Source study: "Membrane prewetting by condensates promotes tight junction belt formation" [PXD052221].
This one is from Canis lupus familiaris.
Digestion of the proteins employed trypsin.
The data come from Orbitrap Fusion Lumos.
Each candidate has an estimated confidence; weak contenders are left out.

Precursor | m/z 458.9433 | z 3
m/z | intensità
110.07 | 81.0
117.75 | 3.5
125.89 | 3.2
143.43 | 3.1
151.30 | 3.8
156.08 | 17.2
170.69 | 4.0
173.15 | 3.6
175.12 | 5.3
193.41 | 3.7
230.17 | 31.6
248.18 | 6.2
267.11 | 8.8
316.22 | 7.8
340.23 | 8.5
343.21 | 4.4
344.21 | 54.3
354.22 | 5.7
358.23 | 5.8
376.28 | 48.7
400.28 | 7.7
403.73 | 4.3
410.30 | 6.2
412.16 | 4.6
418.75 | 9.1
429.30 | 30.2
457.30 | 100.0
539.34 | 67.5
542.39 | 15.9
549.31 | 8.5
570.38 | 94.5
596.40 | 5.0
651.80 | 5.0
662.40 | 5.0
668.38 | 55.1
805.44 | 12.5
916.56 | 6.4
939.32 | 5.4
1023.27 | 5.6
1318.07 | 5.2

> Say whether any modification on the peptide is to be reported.
Yes, a TMT 6/10/11-plex tag on the N-terminus and a TMT 6/10/11-plex tag on K7.

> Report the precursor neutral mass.
Using (m/z − 1.00728) × 3, the mass is 1373.808 Da.

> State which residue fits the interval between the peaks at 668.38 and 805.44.
Gap of 137.06 observed, consistent with residue mass 137.06 for histidine (H).

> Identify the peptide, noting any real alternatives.
[TMT6plex]-NLLHEYK[TMT6plex] (prob. 99%)

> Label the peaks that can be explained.
457.30: b2
570.38: b3
110.07: imm H
539.34: y2
668.38: y3
344.21: b1
376.28: y1
230.17: cleaved tag
429.30: a2
542.39: a3
805.44: y4
418.75: b5 2+
267.11: int HE
316.22: a1
354.22: b4 2+

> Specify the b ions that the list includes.
b1, b2, b3, b4 and b5.

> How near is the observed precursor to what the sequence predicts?
m/z calculated: 458.9430. Resulting error: +0.6 ppm.

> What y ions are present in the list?
y1, y2, y3 and y4.

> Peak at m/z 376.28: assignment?
The peak at m/z 376.28 is assigned to y1, which represents the last residue (K), charge 1+.